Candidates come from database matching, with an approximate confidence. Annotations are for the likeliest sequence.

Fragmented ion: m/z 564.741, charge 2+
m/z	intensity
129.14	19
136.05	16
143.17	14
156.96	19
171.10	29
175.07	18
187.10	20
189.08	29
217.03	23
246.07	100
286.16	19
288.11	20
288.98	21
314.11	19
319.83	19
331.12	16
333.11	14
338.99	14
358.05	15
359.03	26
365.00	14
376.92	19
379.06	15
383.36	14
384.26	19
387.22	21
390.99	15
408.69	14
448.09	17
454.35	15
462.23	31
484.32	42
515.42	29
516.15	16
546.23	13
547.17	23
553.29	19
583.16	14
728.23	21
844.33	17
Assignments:
y1 +R	175.07
y2 +L	288.11
y3 +V	387.22
y4 +P	484.32
b2 +SE	217.03
b3 +N	331.12
y5-H3PO4	553.29
b3-NH3	314.11
b5-H3PO4	547.17
a2	189.08
Shortlist:
- SENM[+15.9949]S[+79.9663]PVLR (0.99)
Chemical formula: C42H74N13O19PS; Monoisotopic mass: 1127.4682 Da; Explained intensity: 27%; Cleavages seen: 6 of 8; Protein match: FAS-associated death domain protein (Fadd, Q61160); Neutral mass: 1127.467 Da

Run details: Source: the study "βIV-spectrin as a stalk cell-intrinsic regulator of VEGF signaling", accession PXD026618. The sample was prepared from Mus musculus. MS used: Orbitrap Fusion Lumos. MS2 resolution: low (0.5 m/z tolerance).